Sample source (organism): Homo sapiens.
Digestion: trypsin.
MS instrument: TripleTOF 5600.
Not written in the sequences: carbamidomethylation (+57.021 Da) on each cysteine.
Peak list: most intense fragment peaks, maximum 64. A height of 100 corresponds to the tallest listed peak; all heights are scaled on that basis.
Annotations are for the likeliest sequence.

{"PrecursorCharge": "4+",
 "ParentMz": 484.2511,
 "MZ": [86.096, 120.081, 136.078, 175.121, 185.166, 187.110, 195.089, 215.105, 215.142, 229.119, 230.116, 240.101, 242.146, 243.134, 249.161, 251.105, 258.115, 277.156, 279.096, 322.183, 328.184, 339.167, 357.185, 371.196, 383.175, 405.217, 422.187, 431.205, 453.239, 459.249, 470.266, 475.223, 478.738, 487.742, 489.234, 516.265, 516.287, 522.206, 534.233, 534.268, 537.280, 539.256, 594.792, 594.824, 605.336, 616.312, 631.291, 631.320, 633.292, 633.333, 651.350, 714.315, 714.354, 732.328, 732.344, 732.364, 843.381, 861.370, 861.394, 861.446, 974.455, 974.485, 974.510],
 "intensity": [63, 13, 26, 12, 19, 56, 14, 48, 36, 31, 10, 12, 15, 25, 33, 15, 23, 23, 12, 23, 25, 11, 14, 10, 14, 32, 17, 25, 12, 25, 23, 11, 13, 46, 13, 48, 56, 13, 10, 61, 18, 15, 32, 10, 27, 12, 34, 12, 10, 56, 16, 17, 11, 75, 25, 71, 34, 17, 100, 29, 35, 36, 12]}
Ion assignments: 175.12 -> y1 +R, 322.18 -> y2 +F, 459.25 -> y3 +H, 516.27 -> y4 +G, 631.29 -> y5 +D, 732.34 -> y6 +T, 861.39 -> y7 +E, 431.21 -> y7++, 974.46 -> y8 +L, 487.74 -> y8++, 537.28 -> y9++ +V, 594.79 -> y10++ +D, 277.16 -> b2 +YL, 405.22 -> b3 +Q, 534.27 -> b4 +E, 633.33 -> b5 +V, 861.45 -> b7 +ID, 843.38 -> y7-H2O, 422.19 -> y7-H2O++, 478.74 -> y8-H2O++, 616.31 -> b5-NH3, 249.16 -> a2, 605.34 -> a5, 187.11 -> DV-CO internal, 195.09 -> GH internal, 215.11 -> DV internal, 215.14 -> LE-CO internal, 229.12 -> EV internal, 243.13 -> LE internal, 371.20 -> LQE internal, 470.27 -> LQEV internal, 86.10 -> imm. L/I, 120.08 -> imm. F, 136.08 -> imm. Y
Possible sequences: {"YLQEVIDVLETDGHFR": "99%"}
Modified residues: none
Elemental formula: C87H132N22O28
Explained intensity: 65%
Species: Homo sapiens
Precursor neutral mass: 1932.975 Da
Order not fixed by the main ion series: Y1-L2